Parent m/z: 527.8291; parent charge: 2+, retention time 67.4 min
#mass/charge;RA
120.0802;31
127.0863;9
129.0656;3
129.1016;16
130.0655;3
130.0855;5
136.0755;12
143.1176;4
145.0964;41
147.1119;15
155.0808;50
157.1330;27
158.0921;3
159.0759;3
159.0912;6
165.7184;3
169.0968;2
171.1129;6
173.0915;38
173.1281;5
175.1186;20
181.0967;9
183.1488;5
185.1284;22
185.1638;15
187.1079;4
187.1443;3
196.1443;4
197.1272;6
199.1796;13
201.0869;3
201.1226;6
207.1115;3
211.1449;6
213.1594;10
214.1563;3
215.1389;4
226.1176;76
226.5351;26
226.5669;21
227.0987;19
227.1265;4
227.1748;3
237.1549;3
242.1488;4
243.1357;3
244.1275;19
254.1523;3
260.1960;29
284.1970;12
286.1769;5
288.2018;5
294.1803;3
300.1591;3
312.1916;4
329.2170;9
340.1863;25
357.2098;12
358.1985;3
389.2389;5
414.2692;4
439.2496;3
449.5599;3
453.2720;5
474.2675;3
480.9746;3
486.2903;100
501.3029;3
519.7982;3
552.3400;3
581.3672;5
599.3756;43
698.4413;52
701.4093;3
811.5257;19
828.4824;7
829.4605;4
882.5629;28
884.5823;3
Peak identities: 147.11 -> y1+ +K | 260.20 -> y2+ +L | 389.24 -> y3+ +E | 486.29 -> y4+ +P | 599.38 -> y5+ +L | 698.44 -> y6+ +V | 811.53 -> y7+ +L | 882.56 -> y8+ +A | 173.09 -> b2+ +AT | 244.13 -> b3+ +A | 357.21 -> b4+ +L | 129.10 -> y1-H2O+ | 130.09 -> y1-NH3+ | 581.37 -> y5-H2O+ | 155.08 -> b2-H2O+ | 226.12 -> b3-H2O+ | 145.10 -> a2+ | 329.22 -> a4+ | 157.13 -> int. AL-CO | 183.15 -> int. LP-CO | 185.13 -> int. AL | 185.16 -> int. LV-CO | 211.14 -> int. LP | 213.16 -> int. LV | 284.20 -> int. ALV | 286.18 -> int. TAL | 340.19 -> int. LPE | 453.27 -> int. LPEL
Ranking: {"ATALVLPELK": "99%"}
Calculated mass: 1053.6434 Da; Precursor error: +0.2 ppm; Explained intensity: 69%; Measured neutral mass: 1053.644 Da; Residues the ladder does not order: A1-T2

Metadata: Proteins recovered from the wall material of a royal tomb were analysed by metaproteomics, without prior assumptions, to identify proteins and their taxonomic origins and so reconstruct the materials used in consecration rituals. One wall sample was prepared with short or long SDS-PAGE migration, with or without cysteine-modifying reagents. The sample: material: tomb wall material. Digestion protease: trypsin. What were the spectra measured on? Orbitrap Exploris 480.